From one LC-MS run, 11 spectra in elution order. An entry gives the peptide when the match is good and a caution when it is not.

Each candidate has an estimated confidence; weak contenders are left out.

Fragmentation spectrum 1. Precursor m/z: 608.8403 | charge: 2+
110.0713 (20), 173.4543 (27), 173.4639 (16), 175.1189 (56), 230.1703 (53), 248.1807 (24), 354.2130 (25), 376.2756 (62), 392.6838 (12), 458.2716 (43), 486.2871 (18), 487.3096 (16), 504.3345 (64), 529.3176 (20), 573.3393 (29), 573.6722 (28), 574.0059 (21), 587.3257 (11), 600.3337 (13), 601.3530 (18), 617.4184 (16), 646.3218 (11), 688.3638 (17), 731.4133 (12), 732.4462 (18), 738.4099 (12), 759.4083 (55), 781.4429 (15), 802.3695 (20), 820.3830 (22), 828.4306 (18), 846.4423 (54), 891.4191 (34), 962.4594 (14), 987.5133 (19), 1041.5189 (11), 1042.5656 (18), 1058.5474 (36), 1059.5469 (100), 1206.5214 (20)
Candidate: [TMT6plex]-GLETESPVR - 98%
Calculated monoisotopic mass: 1215.6662 Da
Source protein: Peptidyl-prolyl cis-trans isomerase FKBP11 (FKBP11, Q9NYL4)
Organism: Homo sapiens
Matched peaks: y1 (175.12); intact tag (230.17); y3-NH3 (354.21); y4 (458.27); b3 (529.32); precursor-NH3++ (600.33); y6 (688.36); a5 (731.41); b5 (759.41); b6-H2O (828.43); b6 (846.44); b8 (1042.57)

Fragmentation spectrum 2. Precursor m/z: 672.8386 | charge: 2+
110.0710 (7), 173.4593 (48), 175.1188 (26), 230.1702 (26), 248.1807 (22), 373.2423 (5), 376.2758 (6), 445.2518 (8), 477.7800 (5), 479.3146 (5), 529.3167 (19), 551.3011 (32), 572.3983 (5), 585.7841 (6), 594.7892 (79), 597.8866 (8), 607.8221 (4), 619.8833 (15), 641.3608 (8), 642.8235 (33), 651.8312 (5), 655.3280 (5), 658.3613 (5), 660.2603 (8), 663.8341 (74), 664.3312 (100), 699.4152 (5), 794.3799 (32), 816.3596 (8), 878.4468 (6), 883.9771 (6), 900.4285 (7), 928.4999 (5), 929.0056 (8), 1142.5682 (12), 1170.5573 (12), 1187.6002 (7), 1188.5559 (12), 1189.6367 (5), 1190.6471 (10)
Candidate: [TMT6plex]-IADGYEQAAR, carrying a sodium ion in place of a proton (+21.982 Da) at an undetermined site - 25%
Matched peaks: y1 (175.12); intact tag (230.17); y4 (445.25); b3 (551.30); precursor-H2O++ (663.83); precursor-NH3++ (664.33); y7 (794.38); b6 (900.43); a9 (1142.57); b9 (1170.56)

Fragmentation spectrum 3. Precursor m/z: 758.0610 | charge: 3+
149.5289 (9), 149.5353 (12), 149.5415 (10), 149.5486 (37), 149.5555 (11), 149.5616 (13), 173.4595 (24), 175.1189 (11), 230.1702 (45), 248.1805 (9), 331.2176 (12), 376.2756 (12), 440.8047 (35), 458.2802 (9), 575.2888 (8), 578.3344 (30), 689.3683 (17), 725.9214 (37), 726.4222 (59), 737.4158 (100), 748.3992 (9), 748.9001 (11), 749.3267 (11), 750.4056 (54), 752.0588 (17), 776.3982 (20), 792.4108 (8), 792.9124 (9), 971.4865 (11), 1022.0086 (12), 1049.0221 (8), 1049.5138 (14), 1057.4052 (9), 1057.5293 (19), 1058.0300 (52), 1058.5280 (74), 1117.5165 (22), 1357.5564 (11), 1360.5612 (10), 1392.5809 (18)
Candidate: [TMT6plex]-TTQQ[Deamidated]SPEDC[Carbamidomethyl]DFK[TMT6plex]K[TMT6plex] - 60% or [TMT6plex]-TTQ[Deamidated]QSPEDC[Carbamidomethyl]DFK[TMT6plex]K[TMT6plex] - 35%
Source protein: Cathelicidin antimicrobial peptide (CAMP, P49913)
Organism: Homo sapiens
Matched peaks for the leading candidate: intact tag (230.17); b1 (331.22); y1 (376.28); y3++ (440.80); y5++ (578.33); b4 (689.37); a5 (748.40); y8++ (748.90); precursor-H2O+++ (752.06); b5 (776.40); y9++ (792.41); y9++ M+1 (792.91); y12++ (971.49); b8 (1117.52); b10 (1392.58)

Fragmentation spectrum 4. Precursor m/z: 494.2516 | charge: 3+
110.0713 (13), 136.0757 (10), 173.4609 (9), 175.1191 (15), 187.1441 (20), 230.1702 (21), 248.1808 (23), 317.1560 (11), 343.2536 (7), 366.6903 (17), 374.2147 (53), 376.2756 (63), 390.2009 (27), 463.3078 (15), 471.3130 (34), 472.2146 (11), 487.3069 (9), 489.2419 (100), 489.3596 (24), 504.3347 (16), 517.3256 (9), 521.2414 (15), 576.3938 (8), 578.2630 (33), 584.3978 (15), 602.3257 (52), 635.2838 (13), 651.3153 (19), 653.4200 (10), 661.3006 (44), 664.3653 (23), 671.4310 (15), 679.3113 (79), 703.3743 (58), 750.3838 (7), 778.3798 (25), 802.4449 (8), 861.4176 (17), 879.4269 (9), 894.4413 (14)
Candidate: [TMT6plex]-C[Carbamidomethyl]MGTVTLN[Deamidated]QAR - 98%
Calculated monoisotopic mass: 1479.7377 Da
Source protein: Cathelicidin antimicrobial peptide (CAMP, P49913)
Organism: Homo sapiens
Matched peaks: y1 (175.12); intact tag (230.17); y3 (374.21); b1 (390.20); y4-NH3 (472.21); y4 (489.24); b2 (521.24); b3 (578.26); y5 (602.33); a4 (651.32); b4-H2O (661.30); b4 (679.31); y6 (703.37); a5 (750.38); b5 (778.38); y7 (802.44); b6-H2O (861.42); b6 (879.43)

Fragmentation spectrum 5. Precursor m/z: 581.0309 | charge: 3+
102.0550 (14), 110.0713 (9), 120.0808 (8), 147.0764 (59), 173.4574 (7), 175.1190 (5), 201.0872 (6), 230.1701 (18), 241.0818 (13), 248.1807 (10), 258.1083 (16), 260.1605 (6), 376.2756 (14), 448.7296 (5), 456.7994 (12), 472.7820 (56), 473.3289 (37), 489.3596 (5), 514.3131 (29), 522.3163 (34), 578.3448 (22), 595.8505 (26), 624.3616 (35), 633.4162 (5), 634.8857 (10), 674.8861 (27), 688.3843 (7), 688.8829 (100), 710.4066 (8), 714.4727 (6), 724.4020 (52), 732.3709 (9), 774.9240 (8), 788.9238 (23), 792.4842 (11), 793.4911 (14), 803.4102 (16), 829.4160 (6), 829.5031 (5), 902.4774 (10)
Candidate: [TMT6plex]-K[TMT6plex]LPDDQIPK[TMT6plex] - 99%
Calculated monoisotopic mass: 1740.0754 Da
Source protein: ATP-dependent 6-phosphofructokinase, platelet type (PFKP, Q01813)
Organism: Homo sapiens
Matched peaks: intact tag (230.17); y1 (376.28); b4++ (456.80); y2 (473.33); b5++ (514.31); b6++ (578.34); b7++ (634.89); y4 (714.47); y5 (829.50)

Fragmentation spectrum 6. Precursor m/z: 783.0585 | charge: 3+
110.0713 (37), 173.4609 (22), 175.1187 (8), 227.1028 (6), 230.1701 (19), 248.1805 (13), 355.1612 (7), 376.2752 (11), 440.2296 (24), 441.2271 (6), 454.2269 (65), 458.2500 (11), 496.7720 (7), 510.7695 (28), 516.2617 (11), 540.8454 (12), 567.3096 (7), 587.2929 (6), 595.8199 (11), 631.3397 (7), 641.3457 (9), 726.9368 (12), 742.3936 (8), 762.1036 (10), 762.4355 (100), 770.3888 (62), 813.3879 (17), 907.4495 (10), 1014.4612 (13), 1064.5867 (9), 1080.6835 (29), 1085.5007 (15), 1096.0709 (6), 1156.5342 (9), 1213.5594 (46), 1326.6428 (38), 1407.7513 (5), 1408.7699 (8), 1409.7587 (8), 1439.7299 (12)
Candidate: [TMT6plex]-APENEHLLGAASNPEEPWR as its M+1 isotope - 99%
Calculated monoisotopic mass: 2345.1603 Da
Source protein: F-box/WD repeat-containing protein 10 (FBXW10, Q5XX13)
Organism: Homo sapiens
Matched peaks: H immonium (110.07); y1 (175.12); internal PE (227.10); intact tag (230.17); y3-NH3 (441.23); b6++ (454.23); y3 (458.25); b7++ (510.77); b8++ (567.31); y4 (587.29); b9++ (595.82); b10++ (631.34); b4 (641.35); a5 (742.39); b5 (770.39); y6 (813.39); b6 (907.45); y8 (1014.46); y9 (1085.50); y10 (1156.53); y11 (1213.56); y12 (1326.64); y13 (1439.73)

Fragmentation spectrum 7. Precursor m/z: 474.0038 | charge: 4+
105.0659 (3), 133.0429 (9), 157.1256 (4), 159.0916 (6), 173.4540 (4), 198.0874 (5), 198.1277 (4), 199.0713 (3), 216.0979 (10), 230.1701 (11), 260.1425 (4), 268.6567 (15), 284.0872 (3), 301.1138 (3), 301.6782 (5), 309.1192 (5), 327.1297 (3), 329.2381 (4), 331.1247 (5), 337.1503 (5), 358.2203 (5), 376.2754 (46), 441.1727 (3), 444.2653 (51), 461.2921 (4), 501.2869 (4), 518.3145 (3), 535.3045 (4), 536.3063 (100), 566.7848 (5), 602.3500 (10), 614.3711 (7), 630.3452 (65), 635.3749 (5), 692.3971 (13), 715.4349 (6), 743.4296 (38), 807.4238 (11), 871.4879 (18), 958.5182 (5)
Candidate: [TMT6plex]-VDWLQSQN[Deamidated]GVC[Carbamidomethyl]K[TMT6plex] - 99%
Calculated monoisotopic mass: 1891.9868 Da
Source protein: A-kinase anchor protein 3 (AKAP3, O75969)
Organism: Homo sapiens
Matched peaks: C(cam) immonium (133.04); W immonium (159.09); internal QS-H2O (198.09); internal QS (216.10); intact tag (230.17); y2-NH3++ (260.14); y2++ (268.66); internal QN[Deamidated]G (301.11); b1 (329.24); internal SQN[Deamidated] (331.12); y1 (376.28); b2 (444.27); y2 (536.31); y8-H2O++ (566.78); a3 (602.35); b3 (630.35); y3 (635.37); y4 (692.40); a4 (715.43); b4 (743.43); y5 (807.42); b5 (871.49); b6 (958.52)

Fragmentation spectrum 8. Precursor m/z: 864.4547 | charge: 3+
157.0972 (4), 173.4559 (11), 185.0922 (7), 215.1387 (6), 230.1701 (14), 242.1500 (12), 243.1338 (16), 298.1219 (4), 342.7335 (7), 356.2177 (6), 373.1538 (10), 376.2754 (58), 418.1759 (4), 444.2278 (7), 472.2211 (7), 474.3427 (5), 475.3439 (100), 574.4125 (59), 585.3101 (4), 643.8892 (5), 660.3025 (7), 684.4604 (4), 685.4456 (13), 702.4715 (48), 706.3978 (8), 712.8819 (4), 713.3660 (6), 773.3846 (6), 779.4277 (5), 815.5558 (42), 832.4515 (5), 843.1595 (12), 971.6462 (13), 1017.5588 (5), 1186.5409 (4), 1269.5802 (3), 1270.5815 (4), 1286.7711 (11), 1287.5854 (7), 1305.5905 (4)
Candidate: IELC[Carbamidomethyl]SGLSEGGTTPSMGVLQVVK[TMT6plex] - 99%
Calculated monoisotopic mass: 2590.3549 Da
Source protein: Copper homeostasis protein cutC homolog (CUTC, Q9NTM9)
Organism: Homo sapiens
Matched peaks: internal GV (157.10); internal PS (185.09); a2 (215.14); intact tag (230.17); internal LQ (242.15); b2 (243.13); b3 (356.22); internal PSMG (373.15); y1 (376.28); internal LC[Carbamidomethyl]SG (418.18); internal PSMGV (472.22); y2 (475.34); y3 (574.41); internal PSMGVL (585.31); y10++ (643.89); b6 (660.30); y4-H2O (684.46); y4-NH3 (685.45); y4 (702.47); b7 (773.38); y5 (815.56); y7 (971.65); b12-H2O (1186.54); y10 (1286.77); b13-H2O (1287.59); b13 (1305.59)

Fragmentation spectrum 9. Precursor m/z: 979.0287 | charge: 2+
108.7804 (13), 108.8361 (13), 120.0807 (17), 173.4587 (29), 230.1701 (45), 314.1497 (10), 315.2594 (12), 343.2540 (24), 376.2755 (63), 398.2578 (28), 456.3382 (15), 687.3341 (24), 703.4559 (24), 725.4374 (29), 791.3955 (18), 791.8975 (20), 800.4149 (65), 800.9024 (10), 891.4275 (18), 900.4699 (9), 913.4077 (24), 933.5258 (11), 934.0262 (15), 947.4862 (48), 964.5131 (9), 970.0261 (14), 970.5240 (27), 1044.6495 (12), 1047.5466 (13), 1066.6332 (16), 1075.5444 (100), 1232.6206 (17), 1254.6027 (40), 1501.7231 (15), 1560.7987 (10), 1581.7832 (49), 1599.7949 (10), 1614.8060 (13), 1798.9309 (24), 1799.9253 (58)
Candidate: [TMT6plex]-LIC[Carbamidomethyl]C[Carbamidomethyl]DILDVLDK[TMT6plex] plus a sodium ion in place of a proton (+21.982 Da), site not determined - 40%
Matched peaks: intact tag (230.17); a1 (315.26); b1 (343.25); y1 (376.28); b2 (456.34); y4 (703.46); b5 (891.43); precursor-H2O++ (970.03); precursor-NH3++ (970.52); y7 (1066.63); b8 (1254.60); y10 (1501.72); b11 (1581.78); y11 (1614.81)

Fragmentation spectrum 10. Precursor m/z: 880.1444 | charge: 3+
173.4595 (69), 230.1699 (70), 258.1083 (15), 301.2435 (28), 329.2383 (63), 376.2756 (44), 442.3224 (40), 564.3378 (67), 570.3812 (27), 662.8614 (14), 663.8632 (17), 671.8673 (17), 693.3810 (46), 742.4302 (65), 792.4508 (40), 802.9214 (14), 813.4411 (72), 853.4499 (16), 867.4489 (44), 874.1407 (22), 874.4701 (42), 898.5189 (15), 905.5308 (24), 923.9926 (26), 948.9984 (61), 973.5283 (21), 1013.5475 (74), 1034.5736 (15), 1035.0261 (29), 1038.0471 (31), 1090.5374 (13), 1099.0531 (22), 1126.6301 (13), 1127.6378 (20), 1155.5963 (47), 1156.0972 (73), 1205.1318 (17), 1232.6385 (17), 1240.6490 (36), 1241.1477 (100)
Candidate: [TMT6plex]-VIQGDGVDINTLQEIVEGMK[TMT6plex] and a sodium ion in place of a proton (+21.982 Da), position not fixed by the fragments - 90%
Source protein: Nicotinamide phosphoribosyltransferase (NAMPT, P43490)
Organism: Homo sapiens
Matched peaks: intact tag (230.17); a1 (301.24); b1 (329.24); y1 (376.28); b2 (442.32); y3 (564.34); b3 (570.38); y4 (693.38); b5 (742.43); y5 (792.45); y12++ (813.44); precursor-H2O+++ (874.14); precursor-NH3+++ (874.47); b7 (898.52); y6 (905.53); y15++ (949.00); b8 (1013.55); y17++ (1035.03); y18-NH3++ (1090.54); y18++ (1099.05); b9 (1126.63); y19++ (1155.60); y19++ M+1 (1156.10)

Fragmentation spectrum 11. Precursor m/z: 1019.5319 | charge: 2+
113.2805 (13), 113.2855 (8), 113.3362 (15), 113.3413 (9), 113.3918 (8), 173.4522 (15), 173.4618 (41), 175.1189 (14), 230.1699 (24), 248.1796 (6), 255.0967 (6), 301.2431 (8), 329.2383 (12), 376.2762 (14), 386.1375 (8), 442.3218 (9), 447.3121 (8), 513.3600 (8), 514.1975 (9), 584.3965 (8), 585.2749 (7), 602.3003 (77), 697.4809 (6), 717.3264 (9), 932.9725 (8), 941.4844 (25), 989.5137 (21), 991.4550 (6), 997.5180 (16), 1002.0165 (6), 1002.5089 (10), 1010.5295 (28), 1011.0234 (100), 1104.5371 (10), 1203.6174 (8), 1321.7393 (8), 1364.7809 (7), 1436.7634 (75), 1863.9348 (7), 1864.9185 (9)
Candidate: [TMT6plex]-VIAALLQTMEDQGNQR plus a sodium ion in place of a proton (+21.982 Da), site not determined - 90%
Source protein: Importin-5 (IPO5, O00410)
Organism: Homo sapiens
Matched peaks: y1 (175.12); intact tag (230.17); a1 (301.24); b1 (329.24); b2 (442.32); b3 (513.36); b4 (584.40); y5-NH3 (585.27); y5 (602.30); b5 (697.48); y6 (717.33); precursor-H2O++ (1010.53); precursor-NH3++ (1011.02); b10 (1321.74); b11 (1436.76); b15 (1863.93)

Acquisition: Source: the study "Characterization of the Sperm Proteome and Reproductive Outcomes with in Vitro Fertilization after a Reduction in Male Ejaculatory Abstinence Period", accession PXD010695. The sample analysed here came from Homo sapiens. Conditions of this sample: material: sperm from semen; clinical group: normal. Proteolytic enzyme: trypsin. Fragmentation by HCD; spectra measured on Orbitrap Fusion.